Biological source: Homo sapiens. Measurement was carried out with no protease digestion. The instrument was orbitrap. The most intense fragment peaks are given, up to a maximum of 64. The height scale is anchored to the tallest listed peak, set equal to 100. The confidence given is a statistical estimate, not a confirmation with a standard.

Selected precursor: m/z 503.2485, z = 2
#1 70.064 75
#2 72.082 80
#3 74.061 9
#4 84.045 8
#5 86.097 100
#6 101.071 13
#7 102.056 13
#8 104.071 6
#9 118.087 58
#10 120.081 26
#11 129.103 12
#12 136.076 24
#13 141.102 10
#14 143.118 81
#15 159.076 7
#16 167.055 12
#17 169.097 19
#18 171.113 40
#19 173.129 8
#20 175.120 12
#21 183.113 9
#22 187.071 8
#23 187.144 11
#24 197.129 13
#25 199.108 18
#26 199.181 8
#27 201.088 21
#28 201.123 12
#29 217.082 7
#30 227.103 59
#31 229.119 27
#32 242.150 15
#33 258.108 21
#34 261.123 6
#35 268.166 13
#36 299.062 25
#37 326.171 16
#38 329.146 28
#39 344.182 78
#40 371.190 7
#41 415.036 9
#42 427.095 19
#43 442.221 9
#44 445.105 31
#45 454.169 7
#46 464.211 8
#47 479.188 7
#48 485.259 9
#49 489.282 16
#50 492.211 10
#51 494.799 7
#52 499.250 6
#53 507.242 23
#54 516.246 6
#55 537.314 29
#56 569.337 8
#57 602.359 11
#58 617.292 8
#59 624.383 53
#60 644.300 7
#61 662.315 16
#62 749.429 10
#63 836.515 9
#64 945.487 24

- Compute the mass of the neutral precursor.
  By the relation M = (m/z − 1.00728) × 2, M is 1004.482 Da.

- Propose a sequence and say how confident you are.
  GLAEQYPEV (confident)

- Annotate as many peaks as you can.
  [(118.087, "y1"), (344.182, "y3"), (507.242, "y4"), (171.113, "b2"), (242.150, "b3"), (371.190, "b4"), (499.250, "b5"), (662.315, "b6"), (229.119, "y2-H2O"), (326.171, "y3-H2O"), (617.292, "y5-H2O"), (644.300, "b6-H2O"), (143.118, "a2"), (199.108, "internal PE-CO"), (201.088, "internal AE"), (227.103, "internal PE"), (258.108, "internal EQ"), (261.123, "internal YP"), (329.146, "internal AEQ"), (492.211, "internal AEQY"), (70.064, "imm P"), (72.082, "imm V"), (84.045, "imm E-H2O"), (86.097, "imm L/I"), (101.071, "imm Q"), (102.056, "imm E"), (136.076, "imm Y")]

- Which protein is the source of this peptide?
  Multifunctional procollagen lysine hydroxylase and glycosyltransferase LH3 (PLOD3, O60568), residues 149 to 157.

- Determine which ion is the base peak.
  Peak at m/z 86.097, assigned imm L/I: the immonium ion of leucine or isoleucine.

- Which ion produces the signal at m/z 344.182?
  You are looking at y3 at m/z 344.182, which corresponds to the last 3 residues (PEV), charge 1+.